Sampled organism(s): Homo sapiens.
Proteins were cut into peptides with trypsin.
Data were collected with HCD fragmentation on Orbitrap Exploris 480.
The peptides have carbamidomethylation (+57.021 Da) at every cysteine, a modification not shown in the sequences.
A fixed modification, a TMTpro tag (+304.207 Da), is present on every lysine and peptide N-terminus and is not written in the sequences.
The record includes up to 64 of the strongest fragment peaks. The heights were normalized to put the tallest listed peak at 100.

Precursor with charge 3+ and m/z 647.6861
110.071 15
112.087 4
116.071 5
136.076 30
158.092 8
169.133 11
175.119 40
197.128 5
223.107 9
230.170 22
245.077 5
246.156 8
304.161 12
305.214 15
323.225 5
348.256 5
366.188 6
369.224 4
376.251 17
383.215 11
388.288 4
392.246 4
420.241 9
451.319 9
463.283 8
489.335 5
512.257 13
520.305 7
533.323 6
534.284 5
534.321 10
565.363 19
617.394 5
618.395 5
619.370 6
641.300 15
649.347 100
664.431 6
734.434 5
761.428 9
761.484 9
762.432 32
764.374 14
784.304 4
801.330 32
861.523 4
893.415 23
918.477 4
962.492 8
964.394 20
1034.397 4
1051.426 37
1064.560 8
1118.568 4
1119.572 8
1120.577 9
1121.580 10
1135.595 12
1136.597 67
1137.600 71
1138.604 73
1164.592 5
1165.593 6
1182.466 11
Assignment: SQEDEISSPVNK (firm, 99%)
Elemental formula: C70[13C]14H139N17[15N]4O30; Precursor mass error: +0.9 ppm; Matched intensity: 21%; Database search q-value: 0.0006; Protein match: Telomere-associated protein RIF1 (RIF1, Q5UIP0); Protein positions: 2189-2200; Neutral mass: 1940.036 Da
Ion assignments:
whole tag	305.21
b1	392.25
y1	451.32
b2	520.31
y2	565.36
b3	649.35
y3	664.43
y4	761.48
b4	764.37
b5	893.42
Likely also present: ASADLMSYCEEHAR, charge 3, m/z 648.64; its peaks: y1 175.12, y2 246.16, y3 383.22, b2 463.28, y4 512.26, b3 534.32, y5 641.30, b5 762.43, y6 801.33, y7 964.39, y8 1051.43, y9 1182.47